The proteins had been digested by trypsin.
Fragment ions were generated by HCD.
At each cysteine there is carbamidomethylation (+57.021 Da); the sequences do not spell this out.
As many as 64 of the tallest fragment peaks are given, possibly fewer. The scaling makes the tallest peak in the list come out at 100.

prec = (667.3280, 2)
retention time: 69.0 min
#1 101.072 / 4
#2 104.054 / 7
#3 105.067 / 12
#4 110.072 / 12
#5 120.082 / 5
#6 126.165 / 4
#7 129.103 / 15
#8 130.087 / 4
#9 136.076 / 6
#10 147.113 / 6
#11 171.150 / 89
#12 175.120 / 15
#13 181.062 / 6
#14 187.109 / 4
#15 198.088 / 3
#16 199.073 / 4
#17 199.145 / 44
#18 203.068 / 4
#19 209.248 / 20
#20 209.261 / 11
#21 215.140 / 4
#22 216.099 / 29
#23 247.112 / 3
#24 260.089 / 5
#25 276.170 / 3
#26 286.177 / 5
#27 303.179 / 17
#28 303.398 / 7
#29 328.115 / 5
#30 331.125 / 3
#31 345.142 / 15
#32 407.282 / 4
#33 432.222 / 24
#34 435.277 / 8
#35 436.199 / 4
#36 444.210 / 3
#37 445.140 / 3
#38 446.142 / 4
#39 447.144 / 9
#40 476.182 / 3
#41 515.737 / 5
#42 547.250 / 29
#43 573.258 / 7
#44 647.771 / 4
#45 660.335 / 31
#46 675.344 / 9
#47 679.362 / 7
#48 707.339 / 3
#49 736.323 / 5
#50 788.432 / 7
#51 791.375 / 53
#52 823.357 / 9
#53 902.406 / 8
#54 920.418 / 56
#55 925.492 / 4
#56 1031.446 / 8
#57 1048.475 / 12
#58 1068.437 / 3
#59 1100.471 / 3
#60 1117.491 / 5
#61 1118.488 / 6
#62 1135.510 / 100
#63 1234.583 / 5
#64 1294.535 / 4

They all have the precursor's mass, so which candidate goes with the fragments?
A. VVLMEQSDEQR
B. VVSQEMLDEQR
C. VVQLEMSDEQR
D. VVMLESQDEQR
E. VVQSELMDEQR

Candidate B: VVSQEMLDEQR.

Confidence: near certain
Peak labels:
- y9, 1135.510
- a2, 171.150
- y7, 920.418
- y6, 791.375
- b2, 199.145
- y5, 660.335
- y4, 547.250
- internal SQ, 216.099
- y3, 432.222
- y2, 303.179
- internal SQE, 345.142
- y1, 175.120
- y8, 1048.475
- y7-18, 902.406
- y8-17, 1031.446
- imm. M, 104.054
- y9-17, 1118.488
- y9-18, 1117.491
- y10, 1234.583
- y8-18^2, 515.737
- b3, 286.177
- imm. Q, 101.072
- internal VS, 187.109
- internal VSQE, 444.210
- internal SQEM, 476.182
- internal SQ-18, 198.088